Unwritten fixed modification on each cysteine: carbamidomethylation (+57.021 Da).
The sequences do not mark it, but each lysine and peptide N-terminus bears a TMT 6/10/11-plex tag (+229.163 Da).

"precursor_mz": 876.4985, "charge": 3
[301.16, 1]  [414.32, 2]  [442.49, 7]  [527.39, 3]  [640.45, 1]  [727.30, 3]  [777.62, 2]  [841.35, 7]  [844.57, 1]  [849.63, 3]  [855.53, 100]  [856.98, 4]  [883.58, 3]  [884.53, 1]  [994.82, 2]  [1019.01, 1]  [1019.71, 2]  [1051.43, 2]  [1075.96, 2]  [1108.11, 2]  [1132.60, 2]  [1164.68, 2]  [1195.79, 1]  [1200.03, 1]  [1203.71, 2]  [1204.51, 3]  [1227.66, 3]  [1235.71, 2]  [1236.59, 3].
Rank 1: ALIINEPLIFEM(+15.99)DRPGLTALR
Match confidence: very likely, 90%
Competing matches: none close
Calculated monoisotopic mass: 2626.4719 Da
Neutral mass: 2626.474 Da
Stretches of unproven order: A1-L2, N5-L20
Ions assigned:
414.32 b(2)
527.39 b(3)
640.45 b(4)
855.53 a(6)
1227.66 b(20) 2+

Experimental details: Species: Paratrimastix pyriformis. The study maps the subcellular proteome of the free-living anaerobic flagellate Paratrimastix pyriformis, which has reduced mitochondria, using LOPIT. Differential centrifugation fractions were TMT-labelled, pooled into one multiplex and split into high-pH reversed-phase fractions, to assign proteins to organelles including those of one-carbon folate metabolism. Recorded for this sample: material: cells; tmt channels: differential centrifugation subcellular fractions (LOPIT). Protease for the digest: trypsin. Fragmentation: CID; instrument: Orbitrap Fusion. MS2 resolution: low (0.5 m/z tolerance).